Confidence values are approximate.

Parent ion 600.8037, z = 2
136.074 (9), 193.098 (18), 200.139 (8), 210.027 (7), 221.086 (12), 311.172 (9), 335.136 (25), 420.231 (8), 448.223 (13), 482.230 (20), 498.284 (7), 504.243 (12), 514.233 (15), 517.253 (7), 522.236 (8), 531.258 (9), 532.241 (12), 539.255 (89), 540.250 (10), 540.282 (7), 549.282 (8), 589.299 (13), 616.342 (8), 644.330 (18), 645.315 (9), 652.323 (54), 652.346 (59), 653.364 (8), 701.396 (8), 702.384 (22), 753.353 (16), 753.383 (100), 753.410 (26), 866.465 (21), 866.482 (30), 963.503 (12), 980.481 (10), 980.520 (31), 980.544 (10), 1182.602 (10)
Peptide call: GYNLTIGGSYR [tentative]; else GYNLTLGGSYR [tentative]
The I/L forms fit the peaks equally well.
Measured neutral mass: 1199.593 Da
Labelled peaks (best match): 482.230 is y4 | 539.255 is y5 | 652.346 is y6 | 753.383 is y7 | 866.465 is y8 | 980.520 is y9 | 335.136 is b3 | 448.223 is b4 | 522.236 is y5-NH3 | 963.503 is y9-NH3 | 531.258 is b5-H2O | 532.241 is b5-NH3 | 644.330 is b6-H2O | 645.315 is b6-NH3 | 193.098 is a2 | 136.074 is Imm-Y

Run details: The origin of the sample is Pseudomonas syringae. Culture supernatants concentrated (3 kDa), acetone precipitated, solubilized in urea/thiourea/CHAPS, trypsin digested; micro-LC C18, TripleTOF 5600+, DDA and DIA (SWATH) label-free. The protease used was trypsin. For these measurements the instrument was TripleTOF 5600.